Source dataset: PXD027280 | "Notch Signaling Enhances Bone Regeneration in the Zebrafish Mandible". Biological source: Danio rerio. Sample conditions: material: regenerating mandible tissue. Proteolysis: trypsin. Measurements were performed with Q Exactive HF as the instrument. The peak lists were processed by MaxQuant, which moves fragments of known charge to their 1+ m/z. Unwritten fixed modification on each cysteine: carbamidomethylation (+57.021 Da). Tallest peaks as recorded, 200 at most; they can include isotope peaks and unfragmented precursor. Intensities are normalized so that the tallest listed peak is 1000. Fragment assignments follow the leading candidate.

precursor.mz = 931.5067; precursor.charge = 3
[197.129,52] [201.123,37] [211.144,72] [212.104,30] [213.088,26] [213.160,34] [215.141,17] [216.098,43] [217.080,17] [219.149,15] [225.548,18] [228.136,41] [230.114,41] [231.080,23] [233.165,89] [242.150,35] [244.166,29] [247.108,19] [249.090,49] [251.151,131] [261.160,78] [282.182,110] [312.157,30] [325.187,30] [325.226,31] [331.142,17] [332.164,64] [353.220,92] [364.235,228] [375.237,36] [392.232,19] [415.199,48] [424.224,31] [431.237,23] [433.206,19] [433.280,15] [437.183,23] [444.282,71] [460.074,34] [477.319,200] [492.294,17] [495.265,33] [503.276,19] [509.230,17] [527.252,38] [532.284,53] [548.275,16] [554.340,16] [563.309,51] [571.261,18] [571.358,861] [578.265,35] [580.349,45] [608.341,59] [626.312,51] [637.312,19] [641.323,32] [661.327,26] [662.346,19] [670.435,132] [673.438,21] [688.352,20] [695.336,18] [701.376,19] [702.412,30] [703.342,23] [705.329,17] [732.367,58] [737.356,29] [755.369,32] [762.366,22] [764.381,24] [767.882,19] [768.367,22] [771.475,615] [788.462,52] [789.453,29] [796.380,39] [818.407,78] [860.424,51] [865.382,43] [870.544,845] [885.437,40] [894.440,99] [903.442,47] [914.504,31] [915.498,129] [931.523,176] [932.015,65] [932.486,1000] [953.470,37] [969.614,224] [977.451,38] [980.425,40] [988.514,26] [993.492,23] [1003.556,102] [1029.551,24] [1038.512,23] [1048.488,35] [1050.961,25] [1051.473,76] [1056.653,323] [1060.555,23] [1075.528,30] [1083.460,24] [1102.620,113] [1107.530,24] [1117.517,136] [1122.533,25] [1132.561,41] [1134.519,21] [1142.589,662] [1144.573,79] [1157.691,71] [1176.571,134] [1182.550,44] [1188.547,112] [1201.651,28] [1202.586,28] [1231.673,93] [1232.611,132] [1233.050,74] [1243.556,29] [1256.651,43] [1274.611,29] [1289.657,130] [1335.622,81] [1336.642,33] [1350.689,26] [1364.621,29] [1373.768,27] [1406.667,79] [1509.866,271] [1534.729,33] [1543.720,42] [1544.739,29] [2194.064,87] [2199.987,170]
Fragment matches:
* 375.237 = y3
* 571.358 = y5
* 771.475 = y7
* 870.544 = y8
* 969.614 = y9
* 1056.653 = y10
* 1157.691 = y11
* 1373.768 = y13
* 251.151 = b2
* 364.235 = b3
* 477.319 = b4
* 673.438 = b6
* 788.462 = b7
* 1003.556 = b9
* 1102.620 = b10
* 1231.673 = b11
* 701.376 = b13-H2O 2+
* 860.424 = b16-NH3 2+
* 953.470 = b18-NH3 2+
* 197.129 = int. PV
* 201.123 = int. VT
* 211.144 = int. LP
* 216.098 = int. SQ
* 228.136 = int. QV
* 312.157 = int. PVD
* 626.312 = int. PVDSQV
Hits:
1. LHILPVDSQVESTDTTSVVTVPVSLR: 99%
Chemical formula: C122H206N32O42
Intensity explained: 39%
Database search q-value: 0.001
Species: Danio rerio
Observed mass: 2791.498 Da